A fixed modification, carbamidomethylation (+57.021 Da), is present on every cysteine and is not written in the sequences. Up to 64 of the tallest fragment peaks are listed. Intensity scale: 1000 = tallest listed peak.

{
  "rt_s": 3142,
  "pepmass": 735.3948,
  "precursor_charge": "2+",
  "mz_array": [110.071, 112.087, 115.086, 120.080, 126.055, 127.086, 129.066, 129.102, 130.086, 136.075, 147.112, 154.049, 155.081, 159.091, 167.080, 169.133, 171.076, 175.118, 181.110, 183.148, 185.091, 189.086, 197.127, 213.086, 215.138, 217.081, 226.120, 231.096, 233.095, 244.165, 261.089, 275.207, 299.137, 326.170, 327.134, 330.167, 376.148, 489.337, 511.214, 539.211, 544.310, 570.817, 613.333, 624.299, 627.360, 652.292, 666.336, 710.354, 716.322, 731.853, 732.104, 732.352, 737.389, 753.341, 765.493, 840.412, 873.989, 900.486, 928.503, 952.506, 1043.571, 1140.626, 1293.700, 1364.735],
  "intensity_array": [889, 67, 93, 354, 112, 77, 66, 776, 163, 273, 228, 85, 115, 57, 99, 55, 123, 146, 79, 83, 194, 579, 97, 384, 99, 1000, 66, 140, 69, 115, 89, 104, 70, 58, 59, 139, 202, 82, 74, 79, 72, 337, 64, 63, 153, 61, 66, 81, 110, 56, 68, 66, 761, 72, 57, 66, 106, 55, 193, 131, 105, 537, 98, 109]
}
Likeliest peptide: SELPDYYLTIKK - 99%
Modifications: none
Matched intensity: 45%
Neutral mass: 1468.775 Da
Order not fixed by the main ion series: S1-E2, D5-L8, T9-I10
Fragment annotation: 129.102 y1-H2O | 130.086 y1-NH3 | 136.075 Imm-Y | 147.112 y1 | 189.086 a2 | 217.081 b2 | 275.207 y2 | 326.170 internal LPD | 330.167 b3 | 376.148 internal PDY | 489.337 y4 | 539.211 internal PDYY | 570.817 y9 2+ | 627.360 y10 2+ | 652.292 internal PDYYL | 753.341 internal PDYYLT | 1043.571 y8 | 1140.626 y9 | 1364.735 y11-H2O

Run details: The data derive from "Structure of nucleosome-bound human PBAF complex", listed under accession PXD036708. The sample was taken from Homo sapiens. Sample details: strain: Expi293F; material: purified recombinant PBAF complex bound to acetylated nucleosome; treatment: DSS cross-linking with ADP-BeF3. The digest was prepared with trypsin. Instrument: Q Exactive (fragmentation by HCD).